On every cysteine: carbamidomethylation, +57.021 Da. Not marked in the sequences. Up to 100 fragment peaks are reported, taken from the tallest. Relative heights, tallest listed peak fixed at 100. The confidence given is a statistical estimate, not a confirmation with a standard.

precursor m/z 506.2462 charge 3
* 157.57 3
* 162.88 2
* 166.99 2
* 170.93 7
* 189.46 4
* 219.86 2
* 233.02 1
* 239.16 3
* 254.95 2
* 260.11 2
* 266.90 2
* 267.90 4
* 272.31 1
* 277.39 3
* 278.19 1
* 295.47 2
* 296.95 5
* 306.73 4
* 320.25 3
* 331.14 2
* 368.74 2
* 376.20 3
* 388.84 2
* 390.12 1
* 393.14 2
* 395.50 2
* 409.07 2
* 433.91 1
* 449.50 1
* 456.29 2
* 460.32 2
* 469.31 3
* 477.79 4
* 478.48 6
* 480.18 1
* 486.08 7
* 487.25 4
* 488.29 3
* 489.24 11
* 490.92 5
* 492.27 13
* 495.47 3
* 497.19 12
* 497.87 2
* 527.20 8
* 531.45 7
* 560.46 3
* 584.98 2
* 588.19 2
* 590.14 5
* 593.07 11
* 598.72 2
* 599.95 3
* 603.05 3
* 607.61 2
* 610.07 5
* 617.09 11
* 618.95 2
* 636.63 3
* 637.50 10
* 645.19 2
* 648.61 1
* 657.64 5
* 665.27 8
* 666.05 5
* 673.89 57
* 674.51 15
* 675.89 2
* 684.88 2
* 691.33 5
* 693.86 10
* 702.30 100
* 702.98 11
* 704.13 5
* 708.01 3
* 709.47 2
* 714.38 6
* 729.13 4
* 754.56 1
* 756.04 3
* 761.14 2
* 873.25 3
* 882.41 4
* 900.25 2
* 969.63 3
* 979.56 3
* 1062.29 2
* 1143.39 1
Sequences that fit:
#1 LGNGNYHEWIEGK - confident
Modified residues: none | Elemental formula: C68H97N19O21 | Precursor error: +4.0 ppm | Share of listed intensity explained: 39% | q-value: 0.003 | Protein: Glycosyl hydrolase family 109 protein 1 (Amuc_0017, B2UL75) | Protein positions: 372-384 | Species: Akkermansia muciniphila | Observed mass: 1515.717 Da | Stretches of unproven order: G4-N5, Y6-I10, E11-K13
Peak annotations: b9-H2O++ = 527.20, y8++ = 531.45, b10++ = 593.07, y10++ = 617.09, y11++ = 673.89, y12++ = 702.30

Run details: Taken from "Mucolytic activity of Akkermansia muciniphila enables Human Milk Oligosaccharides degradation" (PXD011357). Organism of origin: Akkermansia muciniphila ATCC BAA-835. The study asks whether Akkermansia muciniphila can grow on human milk and degrade human milk oligosaccharides using its mucin-degrading enzymes. Label-free proteomics compared cells grown in basal medium with purified mucin (15 h) against cells grown with 10% human milk (48 h), with 4 biological replicates each and each gel lane cut into three slices. Conditions of this sample: strain: Muc T (ATCC BAA-835); material: cells; genotype: wild type; medium: basal medium with 0.5% purified mucin; time: 15 h. Protease: trypsin. Spectra from LTQ Orbitrap, fragmentation method CID. The fragment scans are low resolution (about ±0.5 m/z).